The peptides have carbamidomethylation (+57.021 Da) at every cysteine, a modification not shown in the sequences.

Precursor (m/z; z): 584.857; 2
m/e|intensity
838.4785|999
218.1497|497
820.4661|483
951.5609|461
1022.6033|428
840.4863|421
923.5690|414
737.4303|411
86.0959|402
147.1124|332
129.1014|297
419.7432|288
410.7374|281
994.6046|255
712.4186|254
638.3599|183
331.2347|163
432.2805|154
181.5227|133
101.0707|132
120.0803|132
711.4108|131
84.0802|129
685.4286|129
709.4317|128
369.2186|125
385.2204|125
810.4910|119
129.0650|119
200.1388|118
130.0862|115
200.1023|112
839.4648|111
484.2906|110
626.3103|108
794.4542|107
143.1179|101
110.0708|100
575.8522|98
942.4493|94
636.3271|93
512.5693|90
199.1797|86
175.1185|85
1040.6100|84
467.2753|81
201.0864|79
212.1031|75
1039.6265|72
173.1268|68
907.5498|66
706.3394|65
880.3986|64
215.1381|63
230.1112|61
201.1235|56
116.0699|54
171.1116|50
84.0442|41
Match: LRDVPGVTIAK - 99%
Chemical formula: C52H93N15O15
Theoretical neutral mass: 1167.6976 Da
Matched intensity: 69%
Bond coverage: 7 of 10
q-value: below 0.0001
Protein: protein disulfide-isomerase (TGME49_224060, A0A125YVC1)
Position in protein: 531-541
Species: Toxoplasma gondii
Observed mass: 1167.699 Da
Stretches of unproven order: L1-D3, P5-G6
Identified fragments:
m/z 838.4785: b8
m/z 218.1497: y2
m/z 820.4661: b8-H2O
m/z 951.5609: b9
m/z 1022.6033: b10
m/z 923.5690: a9
m/z 737.4303: b7
m/z 86.0959: immonium L/I
m/z 147.1124: y1
m/z 129.1014: y1-H2O
m/z 419.7432: b8++
m/z 410.7374: b8-H2O++
m/z 994.6046: a10
m/z 638.3599: b6
m/z 331.2347: y3
m/z 432.2805: y4
m/z 84.0802: immonium K-NH3
m/z 685.4286: y7
m/z 709.4317: a7
m/z 369.2186: b7++
m/z 385.2204: b3
m/z 200.1388: y2-H2O
m/z 130.0862: y1-NH3
m/z 484.2906: b4
m/z 575.8522: precursor-H2O++
m/z 467.2753: b9-H2O++
m/z 215.1381: internal TI
m/z 201.1235: y2-NH3

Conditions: This sample is of Toxoplasma gondii ME49 origin. Recorded for this sample: strain: ME49; extract: in-gel tryptic digest. Protease: trypsin. Instrument = Orbitrap Eclipse.